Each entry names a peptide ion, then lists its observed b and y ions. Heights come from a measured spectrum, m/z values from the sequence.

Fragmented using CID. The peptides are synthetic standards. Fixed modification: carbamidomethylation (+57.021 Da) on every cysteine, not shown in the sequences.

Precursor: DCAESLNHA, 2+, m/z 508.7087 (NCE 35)
peak 741.353 1000 <y7+> / peak 464.185 709 <b8++> / peak 670.315 632 <y6+> / peak 541.273 531 <y5+> / peak 347.102 464 <b3+> / peak 276.065 387 <b2+>
peak 476.145 319 <b4+> / peak 454.241 216 <y4+> / peak 341.157 149 <y3+> / peak 451.195 131 <y8++> / peak 563.177 72 <b5+> / peak 676.261 60 <b6+>
peak 927.362 52 <b8+> / peak 227.114 31 <y2+> / peak 790.304 22 <b7+> / peak 335.661 16 <y6++> / peak 371.180 3 <y7++> / peak 901.383 1 <y8+>

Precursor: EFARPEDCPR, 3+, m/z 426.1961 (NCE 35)
peak 387.166 1000 <y6++> / peak 465.217 400 <y7++> / peak 773.325 150 <y6+> / peak 547.229 108 <y4+> / peak 500.735 106 <y8++> / peak 432.202 44 <y3+>
peak 272.172 42 <y2+> / peak 274.118 36 <y4++> / peak 216.605 15 <y3++> / peak 348.155 14 <b3+> / peak 574.269 9 <y9++> / peak 676.272 8 <y5+>
peak 503.208 7 <b8++> / peak 175.119 6 <y1+> / peak 277.118 5 <b2+> / peak 136.589 4 <y2++> / peak 504.257 2 <b4+> / peak 338.640 1 <y5++>
peak 423.193 1 <b7++> / peak 730.352 1 <b6+> / peak 601.309 1 <b5+> / peak 845.379 1 <b7+>

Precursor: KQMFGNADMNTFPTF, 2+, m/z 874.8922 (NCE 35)
peak 1385.598 1000 <b12+> / peak 364.187 542 <y3+> / peak 857.386 164 <y7+> / peak 792.353 133 <b14++> / peak 1238.529 113 <b11+> / peak 511.255 91 <y4+>
peak 892.398 55 <b8+> / peak 1023.439 52 <b9+> / peak 1137.482 51 <b10+> / peak 693.302 50 <b12++> / peak 777.371 42 <b7+> / peak 1214.515 37 <y11+>
peak 512.223 36 <b9++> / peak 535.270 34 <b4+> / peak 726.346 33 <y6+> / peak 741.829 29 <b13++> / peak 1361.583 29 <y12+> / peak 972.413 24 <y8+>
peak 706.334 21 <b6+> / peak 388.201 17 <b3+> / peak 267.134 16 <y2+> / peak 1492.624 15 <y13+> / peak 1043.450 12 <y9+> / peak 612.303 11 <y5+>
peak 592.291 9 <b5+> / peak 619.768 6 <b11++> / peak 389.189 6 <b7++> / peak 1157.493 4 <y10+> / peak 257.161 4 <b2+> / peak 1620.682 1 <y14+>
peak 446.703 1 <b8++>

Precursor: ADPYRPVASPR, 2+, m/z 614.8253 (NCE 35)
peak 521.793 1000 <y9++> / peak 626.362 21 <y6+> / peak 957.479 6 <b9+> / peak 603.289 4 <b5+> / peak 400.208 4 <b7++> / peak 579.307 4 <y10++>
peak 529.309 2 <y5+> / peak 870.447 2 <b8+> / peak 430.241 2 <y4+> / peak 473.267 2 <y8++> / peak 272.172 2 <y2+> / peak 391.735 2 <y7++>
peak 359.204 1 <y3+> / peak 782.463 1 <y7+> / peak 479.243 1 <b9++> / peak 175.119 1 <y1+> / peak 799.410 1 <b7+> / peak 1054.532 1 <b10+>
peak 447.187 1 <b4+> / peak 284.124 1 <b3+> / peak 187.071 1 <b2+> / peak 302.148 1 <b5++> / peak 265.158 1 <y5++> / peak 945.526 1 <y8+>